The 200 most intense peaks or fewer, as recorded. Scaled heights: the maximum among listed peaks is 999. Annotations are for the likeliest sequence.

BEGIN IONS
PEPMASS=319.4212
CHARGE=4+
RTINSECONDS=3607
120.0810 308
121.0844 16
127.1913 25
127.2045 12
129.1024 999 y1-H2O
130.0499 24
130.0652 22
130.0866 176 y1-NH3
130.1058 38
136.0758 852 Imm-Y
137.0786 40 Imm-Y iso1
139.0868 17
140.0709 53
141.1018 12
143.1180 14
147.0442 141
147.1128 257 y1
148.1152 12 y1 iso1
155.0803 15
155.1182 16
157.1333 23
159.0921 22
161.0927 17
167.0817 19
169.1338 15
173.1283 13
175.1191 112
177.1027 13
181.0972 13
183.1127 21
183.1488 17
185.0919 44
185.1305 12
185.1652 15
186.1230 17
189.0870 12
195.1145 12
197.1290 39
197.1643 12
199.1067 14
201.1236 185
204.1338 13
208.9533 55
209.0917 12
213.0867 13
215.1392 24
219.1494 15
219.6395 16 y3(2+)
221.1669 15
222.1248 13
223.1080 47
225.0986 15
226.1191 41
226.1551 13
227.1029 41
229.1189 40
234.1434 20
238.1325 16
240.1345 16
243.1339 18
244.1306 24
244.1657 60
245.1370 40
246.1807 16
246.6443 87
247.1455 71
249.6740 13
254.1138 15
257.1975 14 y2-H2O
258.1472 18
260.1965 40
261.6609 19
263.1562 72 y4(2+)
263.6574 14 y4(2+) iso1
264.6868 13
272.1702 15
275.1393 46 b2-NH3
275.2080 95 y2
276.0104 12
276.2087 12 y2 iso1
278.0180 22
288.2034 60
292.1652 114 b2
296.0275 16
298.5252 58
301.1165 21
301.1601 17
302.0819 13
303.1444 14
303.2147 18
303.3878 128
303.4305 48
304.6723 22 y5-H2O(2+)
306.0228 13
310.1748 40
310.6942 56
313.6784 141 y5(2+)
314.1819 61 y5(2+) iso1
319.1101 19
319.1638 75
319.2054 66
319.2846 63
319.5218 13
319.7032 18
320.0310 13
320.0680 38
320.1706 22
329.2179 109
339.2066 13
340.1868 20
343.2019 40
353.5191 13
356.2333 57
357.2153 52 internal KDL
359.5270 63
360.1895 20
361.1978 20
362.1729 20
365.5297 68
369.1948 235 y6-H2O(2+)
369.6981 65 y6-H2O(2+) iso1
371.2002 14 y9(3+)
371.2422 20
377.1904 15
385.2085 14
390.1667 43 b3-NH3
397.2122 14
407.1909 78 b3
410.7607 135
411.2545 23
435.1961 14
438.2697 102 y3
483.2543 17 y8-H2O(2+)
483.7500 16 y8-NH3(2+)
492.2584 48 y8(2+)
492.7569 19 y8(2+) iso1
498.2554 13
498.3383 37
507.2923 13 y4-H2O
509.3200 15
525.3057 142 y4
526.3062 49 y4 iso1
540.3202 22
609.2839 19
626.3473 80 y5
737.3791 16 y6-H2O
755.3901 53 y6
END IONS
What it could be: {"YKDLETSYKK": "confident"}
Mods: none; Molecular formula: C58H91N13O19; Monoisotopic mass: 1273.6554 Da; Mass error: +0.2 ppm; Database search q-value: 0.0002; Measured neutral mass: 1273.656 Da

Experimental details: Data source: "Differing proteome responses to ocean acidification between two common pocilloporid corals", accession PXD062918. The sample originates from Stylophora pistillata. Sample details: material: whole body tissue; treatment: seawater pCO2 ~480 ppm (control); time: 62 days; medium: seawater at 28 C; method: Q Exactive HF, label-free. The protease here was trypsin. Fragmented using HCD.